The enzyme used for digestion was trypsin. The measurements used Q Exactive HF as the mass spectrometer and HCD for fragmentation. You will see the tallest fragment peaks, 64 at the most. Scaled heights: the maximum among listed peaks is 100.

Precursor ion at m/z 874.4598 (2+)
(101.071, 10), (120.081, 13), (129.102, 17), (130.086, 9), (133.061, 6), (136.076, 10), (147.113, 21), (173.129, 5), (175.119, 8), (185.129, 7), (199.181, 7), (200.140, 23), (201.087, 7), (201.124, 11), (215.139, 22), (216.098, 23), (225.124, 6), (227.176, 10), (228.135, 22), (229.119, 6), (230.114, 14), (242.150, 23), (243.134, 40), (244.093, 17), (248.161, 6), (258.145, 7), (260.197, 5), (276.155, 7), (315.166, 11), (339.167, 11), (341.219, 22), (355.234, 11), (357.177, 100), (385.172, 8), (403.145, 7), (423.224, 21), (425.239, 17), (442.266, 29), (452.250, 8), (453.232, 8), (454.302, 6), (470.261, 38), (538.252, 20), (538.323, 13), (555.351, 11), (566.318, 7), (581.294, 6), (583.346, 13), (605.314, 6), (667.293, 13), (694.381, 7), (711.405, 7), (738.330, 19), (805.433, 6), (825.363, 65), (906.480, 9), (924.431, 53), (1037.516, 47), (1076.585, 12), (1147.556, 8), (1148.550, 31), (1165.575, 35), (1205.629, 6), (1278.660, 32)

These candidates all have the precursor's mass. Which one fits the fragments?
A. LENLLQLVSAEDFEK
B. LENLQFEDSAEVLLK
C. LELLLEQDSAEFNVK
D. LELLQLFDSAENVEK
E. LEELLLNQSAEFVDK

Select A (LENLLQLVSAEDFEK).

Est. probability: 99%
Ion assignments:
357.177 → b3+
825.363 → y7+
924.431 → y8+
1037.516 → y9+
243.134 → b2+
470.261 → b4+
1165.575 → y10+
1278.660 → y11+
1148.550 → y10-NH3+
442.266 → a4+
200.140 → NL-CO internal
216.098 → EN-CO internal
242.150 → LQ internal
228.135 → NL internal
215.139 → a2+
341.219 → NLL internal
147.113 → y1+
423.224 → y3+
538.252 → y4+
738.330 → y6+
129.102 → y1-H2O+
244.093 → EN internal
583.346 → b5+
120.081 → F immonium
667.293 → y5+
339.167 → b3-H2O+
555.351 → a5+
355.234 → LLQ internal
101.071 → Q immonium
227.176 → LL internal
130.086 → y1-NH3+
1147.556 → y10-H2O+
452.250 → b4-H2O+
453.232 → b4-NH3+
258.145 → y2-H2O+
711.405 → b6+
276.155 → y2+
694.381 → b6-NH3+
199.181 → LL-CO internal
201.087 → AE internal
566.318 → b5-NH3+
403.145 → SAED internal
454.302 → LQLV internal
225.124 → b2-H2O+